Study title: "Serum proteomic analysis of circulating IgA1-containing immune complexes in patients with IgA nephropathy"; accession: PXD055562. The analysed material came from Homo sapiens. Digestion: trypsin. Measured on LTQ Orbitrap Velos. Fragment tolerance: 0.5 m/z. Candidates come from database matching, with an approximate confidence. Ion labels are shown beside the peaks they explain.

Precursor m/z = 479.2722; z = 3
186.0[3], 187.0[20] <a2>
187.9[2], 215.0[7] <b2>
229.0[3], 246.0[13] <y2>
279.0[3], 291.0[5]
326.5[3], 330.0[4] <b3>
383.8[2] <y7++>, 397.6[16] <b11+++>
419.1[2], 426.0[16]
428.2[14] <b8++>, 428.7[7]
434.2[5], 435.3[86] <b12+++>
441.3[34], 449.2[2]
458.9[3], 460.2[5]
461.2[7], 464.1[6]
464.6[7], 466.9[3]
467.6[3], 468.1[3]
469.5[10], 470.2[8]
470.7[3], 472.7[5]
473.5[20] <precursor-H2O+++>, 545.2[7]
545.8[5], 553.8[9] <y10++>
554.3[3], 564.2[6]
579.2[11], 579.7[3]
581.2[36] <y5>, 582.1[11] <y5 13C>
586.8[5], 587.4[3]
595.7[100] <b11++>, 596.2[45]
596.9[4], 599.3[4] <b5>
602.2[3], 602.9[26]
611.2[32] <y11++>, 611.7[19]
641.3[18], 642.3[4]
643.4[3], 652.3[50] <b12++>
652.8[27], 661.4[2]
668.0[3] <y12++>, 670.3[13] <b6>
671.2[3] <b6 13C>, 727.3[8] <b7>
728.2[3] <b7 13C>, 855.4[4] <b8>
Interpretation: TIDRLAGKPTHIN
ID confidence: almost certain
Molecular formula: C62H106N20O19
Calculated monoisotopic mass: 1434.7943 Da
Share of listed intensity explained: 57%
Bond coverage: 9 of 12
Source protein: Immunoglobulin alpha-2 heavy chain (P0DOX2)
Protein's organism: Homo sapiens
Neutral mass: 1434.795 Da
Order not fixed by the main ion series: R4-L5, P9-H11